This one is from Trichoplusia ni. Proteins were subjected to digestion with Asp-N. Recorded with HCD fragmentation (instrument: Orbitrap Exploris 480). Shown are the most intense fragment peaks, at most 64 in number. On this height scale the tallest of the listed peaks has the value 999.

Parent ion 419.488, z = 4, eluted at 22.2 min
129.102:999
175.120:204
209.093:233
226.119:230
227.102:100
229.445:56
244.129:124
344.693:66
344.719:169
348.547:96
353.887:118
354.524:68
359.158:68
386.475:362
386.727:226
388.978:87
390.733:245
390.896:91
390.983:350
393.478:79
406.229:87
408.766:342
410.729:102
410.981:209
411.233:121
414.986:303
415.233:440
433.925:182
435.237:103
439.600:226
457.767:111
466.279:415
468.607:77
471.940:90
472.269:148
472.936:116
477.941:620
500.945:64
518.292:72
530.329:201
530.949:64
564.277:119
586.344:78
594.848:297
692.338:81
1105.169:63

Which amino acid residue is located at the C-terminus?
R, arginine.

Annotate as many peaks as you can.
- y1 +R, 175.12
- y5^2, 344.72
- y6^2 +K, 408.77
- y7^2 +D, 466.28
- y8^2 +K, 530.33
- y8^3, 353.89
- y9^2 +E, 594.85
- y10^3 +K, 439.60
- y11^3 +D, 477.94
- y12^4 +K, 390.73
- b2 +DK, 244.13
- b3 +D, 359.16
- b12^3, 500.95
- y7-NH3^2, 457.77
- b2-H2O, 226.12
- b2-NH3, 227.10
- prec-H2O^4, 414.99
- prec-NH3^4, 415.23
- y12^4+i, 390.98

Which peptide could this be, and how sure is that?
DKDKEKDKLLMRR
Assignment confidence: 0.98
Close rivals: none in contention